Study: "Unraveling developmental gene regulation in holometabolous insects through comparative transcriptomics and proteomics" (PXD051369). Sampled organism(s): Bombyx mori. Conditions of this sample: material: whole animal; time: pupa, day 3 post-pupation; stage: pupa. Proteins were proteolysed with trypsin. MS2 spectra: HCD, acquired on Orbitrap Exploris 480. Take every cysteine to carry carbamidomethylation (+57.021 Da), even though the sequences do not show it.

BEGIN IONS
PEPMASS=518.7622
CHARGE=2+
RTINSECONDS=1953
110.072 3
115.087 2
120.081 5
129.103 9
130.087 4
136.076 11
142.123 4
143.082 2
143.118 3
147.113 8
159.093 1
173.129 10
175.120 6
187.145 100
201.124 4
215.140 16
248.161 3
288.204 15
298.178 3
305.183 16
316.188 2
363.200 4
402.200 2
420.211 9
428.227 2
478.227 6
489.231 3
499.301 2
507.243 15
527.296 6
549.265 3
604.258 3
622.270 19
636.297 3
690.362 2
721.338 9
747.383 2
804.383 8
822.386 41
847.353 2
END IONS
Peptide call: TITVDSN(+0.98)GTK
Confidence in the match: confident
PTMs: deamidation on N7
Calculated monoisotopic mass: 1035.5084 Da
Mass error: +1.4 ppm
Share of listed intensity explained: 77%
Protein: Fatty acid binding protein (BmFABP2, Q2F5R6)
Residues: 51-60
Organism: Bombyx mori
Observed mass: 1035.510 Da
Peak identities: 129.103 y1-H2O, 130.087 y1-NH3, 147.113 y1, 173.129 int(TV-CO), 187.145 a2, 201.124 int(TV), 215.140 b2, 248.161 y2, 298.178 b3-H2O, 305.183 y3, 316.188 b3, 402.200 y4-H2O, 420.211 y4, 489.231 y5-H2O, 507.243 y5, 604.258 y6-H2O, 622.270 y6, 721.338 y7, 804.383 y8-H2O, 822.386 y8